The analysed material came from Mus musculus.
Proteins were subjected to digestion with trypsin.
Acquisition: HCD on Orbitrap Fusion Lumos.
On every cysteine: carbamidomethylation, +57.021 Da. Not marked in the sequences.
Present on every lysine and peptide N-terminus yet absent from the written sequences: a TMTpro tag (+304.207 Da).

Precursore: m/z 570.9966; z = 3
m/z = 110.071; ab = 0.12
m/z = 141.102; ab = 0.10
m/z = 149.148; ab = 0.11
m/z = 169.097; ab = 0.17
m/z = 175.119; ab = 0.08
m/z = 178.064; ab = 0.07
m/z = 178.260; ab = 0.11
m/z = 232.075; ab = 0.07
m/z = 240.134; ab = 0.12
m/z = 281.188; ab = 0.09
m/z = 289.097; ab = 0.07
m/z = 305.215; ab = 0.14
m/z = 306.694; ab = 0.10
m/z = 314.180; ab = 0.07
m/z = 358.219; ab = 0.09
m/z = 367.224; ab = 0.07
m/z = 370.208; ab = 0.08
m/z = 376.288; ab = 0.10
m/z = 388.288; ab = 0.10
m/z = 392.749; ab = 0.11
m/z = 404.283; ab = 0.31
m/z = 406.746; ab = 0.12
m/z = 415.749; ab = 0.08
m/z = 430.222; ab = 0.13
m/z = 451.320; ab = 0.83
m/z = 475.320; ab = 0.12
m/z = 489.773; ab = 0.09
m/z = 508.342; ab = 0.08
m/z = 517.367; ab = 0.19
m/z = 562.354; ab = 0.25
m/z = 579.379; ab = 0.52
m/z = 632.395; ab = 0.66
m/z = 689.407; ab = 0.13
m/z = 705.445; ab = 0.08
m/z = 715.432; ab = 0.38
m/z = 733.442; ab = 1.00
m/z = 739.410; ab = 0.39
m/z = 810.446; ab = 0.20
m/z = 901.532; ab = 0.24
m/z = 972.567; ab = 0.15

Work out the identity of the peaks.
y(1) +K (451.320), y(2) +Q (579.379), y(3) +C (739.410), y(3) 2+ (370.208), y(4) +A (810.446), y(6) 2+ +PA (489.773), b(1) +V (404.283), b(2) +L (517.367), b(3) +D (632.395), b(4) +T (733.442), b(6) +PA (901.532), b(7) +A (972.567), y(2)-NH3 (562.354), b(4)-H2O (715.432), a(1) (376.288), a(4) (705.445), int(PA-CO) (141.102), int(PA) (169.097), int(AC) (232.075), int(PAA) (240.134), int(CQ) (289.097), intact tag (305.215)

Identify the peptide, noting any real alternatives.
VLDTPAACQK
How sure: 0.99

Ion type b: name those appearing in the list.
b1, b2, b3, b4, b6 and b7.

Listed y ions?
y1, y2, y3, y4 and y6.

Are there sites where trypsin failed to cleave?
The peptide contains none.